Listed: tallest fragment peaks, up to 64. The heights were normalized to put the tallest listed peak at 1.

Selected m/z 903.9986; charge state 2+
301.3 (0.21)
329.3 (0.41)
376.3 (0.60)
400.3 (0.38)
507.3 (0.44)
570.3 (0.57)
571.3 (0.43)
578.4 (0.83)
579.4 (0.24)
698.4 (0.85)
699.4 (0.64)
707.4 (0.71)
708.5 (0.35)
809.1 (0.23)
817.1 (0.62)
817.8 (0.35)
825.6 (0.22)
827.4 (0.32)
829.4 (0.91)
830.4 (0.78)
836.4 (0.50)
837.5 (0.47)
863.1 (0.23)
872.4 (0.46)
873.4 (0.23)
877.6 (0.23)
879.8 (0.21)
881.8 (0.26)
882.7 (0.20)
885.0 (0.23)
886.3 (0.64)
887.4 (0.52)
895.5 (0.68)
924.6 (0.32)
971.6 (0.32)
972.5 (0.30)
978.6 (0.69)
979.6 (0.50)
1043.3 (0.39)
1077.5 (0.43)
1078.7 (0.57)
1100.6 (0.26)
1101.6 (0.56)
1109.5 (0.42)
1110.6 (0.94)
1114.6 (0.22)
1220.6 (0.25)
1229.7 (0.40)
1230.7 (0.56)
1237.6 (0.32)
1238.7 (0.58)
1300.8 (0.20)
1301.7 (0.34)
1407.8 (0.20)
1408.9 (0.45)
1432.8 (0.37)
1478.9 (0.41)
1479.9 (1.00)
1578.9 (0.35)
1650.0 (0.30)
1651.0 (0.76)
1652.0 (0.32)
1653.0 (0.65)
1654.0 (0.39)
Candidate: [TMT6plex]-VAK[Acetyl]QMAAEEAMK[TMT6plex]
Confidence: firm
Elemental formula: C72[13C]8H137N17[15N]2O23S2; Theoretical neutral mass: 1805.9785 Da; Precursor error: +2.3 ppm; Intensity explained: 38%; Backbone bonds with an ion: 10 of 11; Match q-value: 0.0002; Taxon: Homo sapiens; Precursor neutral mass: 1805.983 Da; Stretches of unproven order: none
Fragment matches:
b5 829.4
b4 698.4
y3 578.4
y4 707.4
y7 978.6
y1 376.3
b3 570.3
y5 836.4
y7 isotope 979.6
y2 507.3
y8 1109.5
b1 329.3
y11 1478.9
b9 1229.7
b2 400.3
y4 isotope 708.5
y9 1237.6
b7 971.6
b8 1100.6
y9-NH3 1220.6
y3 isotope 579.4
a1 301.3
y10 1407.8
b10 1300.8

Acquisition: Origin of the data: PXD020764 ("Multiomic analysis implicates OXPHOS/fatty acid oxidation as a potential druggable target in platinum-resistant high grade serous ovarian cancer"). The sample analysed here came from Homo sapiens. Paired high grade serous ovarian cancer cell lines taken from three patients before and after acquiring platinum resistance were treated with carboplatin (8 and 24 hours) or vehicle, in biological triplicate, and profiled by multiomics to find pathways linked to resistance. These runs are the acetylome of the cell lines, multiplexed as six TMT-10plex groups, each with a pooled bridge channel. Conditions of this sample: material: cells; health: high grade serous ovarian cancer; extract: acetyl-lysine peptide enrichment (acetylome); multiplexed conditions: cell line pairs (platinum-sensitive and resistant), carboplatin 8 h, 24 h or vehicle, plus bridge channel. The digest was prepared with trypsin. Tandem mass spectra were obtained on Orbitrap Fusion by means of CID fragmentation. Fragments were measured at unit resolution, so match them within 0.5 m/z.